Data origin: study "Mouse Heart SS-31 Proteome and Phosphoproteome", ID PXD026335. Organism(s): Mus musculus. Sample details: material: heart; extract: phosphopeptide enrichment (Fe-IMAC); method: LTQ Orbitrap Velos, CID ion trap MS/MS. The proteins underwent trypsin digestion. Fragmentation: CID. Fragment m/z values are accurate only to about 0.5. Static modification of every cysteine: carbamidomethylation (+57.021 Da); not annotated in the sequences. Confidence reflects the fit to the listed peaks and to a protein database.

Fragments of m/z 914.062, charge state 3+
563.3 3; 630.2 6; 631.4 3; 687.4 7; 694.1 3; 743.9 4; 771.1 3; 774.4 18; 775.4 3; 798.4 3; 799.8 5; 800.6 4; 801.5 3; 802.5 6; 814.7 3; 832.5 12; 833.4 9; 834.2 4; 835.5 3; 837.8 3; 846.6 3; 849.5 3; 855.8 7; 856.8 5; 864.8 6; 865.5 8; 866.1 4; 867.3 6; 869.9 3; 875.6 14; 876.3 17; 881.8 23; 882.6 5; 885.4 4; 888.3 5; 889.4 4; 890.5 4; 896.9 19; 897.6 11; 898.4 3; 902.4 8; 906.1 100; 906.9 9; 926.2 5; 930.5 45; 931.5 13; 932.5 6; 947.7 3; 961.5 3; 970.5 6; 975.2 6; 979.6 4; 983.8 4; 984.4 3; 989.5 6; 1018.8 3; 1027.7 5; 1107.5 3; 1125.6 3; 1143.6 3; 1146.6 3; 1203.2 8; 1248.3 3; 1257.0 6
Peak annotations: y9 (687.4); y10 (774.4); y13 (989.5); y15 (1143.6); y26 2+ (906.1); y27 2+ (970.5); b8 (930.5); b21 2+ (876.3); y15-H2O (1125.6); b8-H3PO4 (832.5); a8 (902.4); prec-H3PO4 3+ (881.8); y10 13C (775.4); b8 13C (931.5)
What it could be:
1. ARTSS[Phospho]FAEPGGGGGGGGGGPGGSASGPGGTGGGK - toss-up
2. ARTS[Phospho]SFAEPGGGGGGGGGGPGGSASGPGGTGGGK - long shot
3. ART[Phospho]SSFAEPGGGGGGGGGGPGGSASGPGGTGGGK - long shot
Source protein: Glycogen synthase kinase-3 alpha (Gsk3a, Q2NL51)
Residues: 17-50
Species: Mus musculus
Observed mass: 2739.164 Da